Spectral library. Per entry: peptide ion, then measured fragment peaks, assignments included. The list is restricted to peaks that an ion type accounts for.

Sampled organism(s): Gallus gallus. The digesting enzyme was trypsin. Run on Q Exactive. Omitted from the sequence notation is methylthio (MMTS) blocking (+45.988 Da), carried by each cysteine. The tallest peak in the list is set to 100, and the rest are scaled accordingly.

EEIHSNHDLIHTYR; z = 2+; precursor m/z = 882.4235
102.056	3 <a1>,
110.071	61 <imm. H>,
112.088	4 <imm. R-17>,
136.074	7 <imm. Y>,
158.092	4 <y1-17>,
175.119	25 <y1>,
197.104	2 <HS-28 internal>,
223.156	3 <IH-28 internal>,
225.100	7 <HS internal>,
241.082	3 <b2-18>,
251.150	7 <IH internal>,
259.092	20 <b2>,
338.182	9 <y2>,
439.231	20 <y3>,
481.240	10 <a4>,
509.236	14 <b4>,
559.262	7 <y4-17>,
576.289	39 <y4>,
596.268	9 <b5>,
628.312	11 <y10^2+>,
687.836	29 <y11-18^2+>,
696.842	76 <y11^2+>,
744.376	11 <y12-18^2+>,
753.385	34 <y12^2+>,
802.460	35 <y6>,
847.373	5 <b7>,
873.420	100 <prec-18^2+>,
917.486	26 <y7>,
944.380	7 <b8-18>,
962.392	13 <b8>,
1054.542	28 <y8>,
1075.473	8 <b9>,
1168.587	37 <y9>,
1255.617	76 <y10>,
1392.672	16 <y11>
Confidence: 99%

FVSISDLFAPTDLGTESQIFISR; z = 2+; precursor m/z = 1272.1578
120.081	10 <imm. F>,
173.130	4 <SI-28 internal>,
175.119	4 <y1>,
201.124	6 <SI internal>,
247.144	6 <b2>,
262.147	9 <y2>,
316.164	9 <b3-18>,
334.172	9 <b3>,
385.175	8 <APTD internal>,
429.244	5 <b4-18>,
463.222	5 <SDLF internal>,
522.307	9 <y4>,
631.310	5 <b6-18>,
635.397	3 <y5>,
649.324	6 <b6>,
744.396	3 <b7-18>,
762.416	3 <b7>,
782.407	4 <y14^2+>,
850.481	9 <y7>,
980.497	7 <b9>,
1080.569	3 <y9>,
1137.592	15 <y10>,
1250.674	18 <y11>,
1365.702	4 <y12>,
1466.754	4 <y13>,
1545.788	6 <y14-18>,
1563.801	100 <y14>,
1616.838	3 <y15-18>,
1634.839	45 <y15>,
1781.906	25 <y16>,
1894.987	5 <y17>,
2010.011	3 <y18>,
2097.060	4 <y19>
Confidence: 99%

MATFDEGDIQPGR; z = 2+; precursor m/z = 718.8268
101.071	8 <imm. Q>,
104.053	26 <imm. M>,
120.081	22 <imm. F>,
127.087	3 <PG-28 internal>,
155.081	2 <PG internal>,
173.092	9 <AT internal>,
221.129	43 <TF-28 internal>,
235.107	3 <FD-28 internal>,
245.076	7 <DE internal>,
249.124	10 <TF internal>,
263.103	8 <FD internal>,
276.135	4 <a3>,
286.121	24 <b3-18>,
304.133	32 <b3>,
312.170	18 <y3-17>,
329.193	89 <y3>,
346.140	4 <TFD-18 internal>,
364.151	16 <TFD internal>,
392.144	3 <FDE internal>,
433.191	4 <b4-18>,
435.188	3 <ATFD internal>,
457.252	23 <y4>,
548.217	4 <b5-18>,
566.229	3 <b5>,
570.337	52 <y5>,
608.783	3 <y11-18^2+>,
644.303	3 <y12-18^2+>,
677.264	3 <b6-18>,
685.363	12 <y6>,
742.385	66 <y7>,
853.418	10 <y8-18>,
871.427	56 <y8>,
968.436	5 <y9-18>,
986.454	100 <y9>,
1133.522	53 <y10>,
1216.554	3 <y11-18>,
1234.570	32 <y11>,
1305.603	10 <y12>
Confidence: 99%

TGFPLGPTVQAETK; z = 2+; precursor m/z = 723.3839
120.081	100 <imm. F>,
147.111	21 <y1>,
183.148	55 <PL-28 internal>,
211.143	22 <PL internal>,
248.159	13 <y2>,
256.129	4 <GPT internal>,
268.166	13 <PLG internal>,
448.242	11 <y4>,
570.817	55 <y11^2+>,
576.298	10 <y5>,
644.354	7 <y12^2+>,
675.369	8 <y6>,
776.405	4 <y7>,
873.467	33 <y8>,
912.470	5 <y9-18>,
930.489	86 <y9>,
1043.573	24 <y10>,
1140.628	38 <y11>
Confidence: 99%